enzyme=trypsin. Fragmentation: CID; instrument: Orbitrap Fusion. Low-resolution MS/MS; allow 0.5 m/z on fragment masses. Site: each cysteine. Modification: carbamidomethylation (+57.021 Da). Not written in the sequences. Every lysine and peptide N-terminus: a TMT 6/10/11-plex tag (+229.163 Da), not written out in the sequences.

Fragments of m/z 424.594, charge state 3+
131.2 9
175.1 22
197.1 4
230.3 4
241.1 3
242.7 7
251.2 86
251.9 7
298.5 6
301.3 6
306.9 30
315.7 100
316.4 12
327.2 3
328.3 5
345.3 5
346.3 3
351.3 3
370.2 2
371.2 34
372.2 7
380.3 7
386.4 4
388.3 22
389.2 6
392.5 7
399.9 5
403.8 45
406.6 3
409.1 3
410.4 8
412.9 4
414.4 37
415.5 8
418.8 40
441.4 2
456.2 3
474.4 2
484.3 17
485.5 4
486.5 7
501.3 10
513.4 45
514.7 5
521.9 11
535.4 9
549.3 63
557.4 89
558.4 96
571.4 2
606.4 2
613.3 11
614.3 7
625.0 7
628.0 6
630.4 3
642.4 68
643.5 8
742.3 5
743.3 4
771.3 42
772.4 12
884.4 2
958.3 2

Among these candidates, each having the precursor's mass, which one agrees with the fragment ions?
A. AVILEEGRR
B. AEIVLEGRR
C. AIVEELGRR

Result: C, AIVEELGRR.

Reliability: 0.99
Peak labels:
- y1, 175.1
- y4++, 251.2
- b1, 301.3
- y5-H2O++, 306.9
- y5++, 315.7
- y3-H2O, 370.2
- y3-NH3 or y6-H2O++, 371.2
- y6++, 380.3
- y3, 388.3
- y3 isotope, 389.2
- b2, 414.4
- b2 isotope, 415.5
- prec-H2O+++, 418.8
- y4-NH3, 484.3
- y4-NH3 isotope, 485.5
- y8++, 486.5
- y4, 501.3
- b3, 513.4
- b8++, 549.3
- y5-NH3, 613.3
- y5, 630.4
- b4, 642.4
- b4 isotope, 643.5
- b5, 771.3
- b5 isotope, 772.4
- b6, 884.4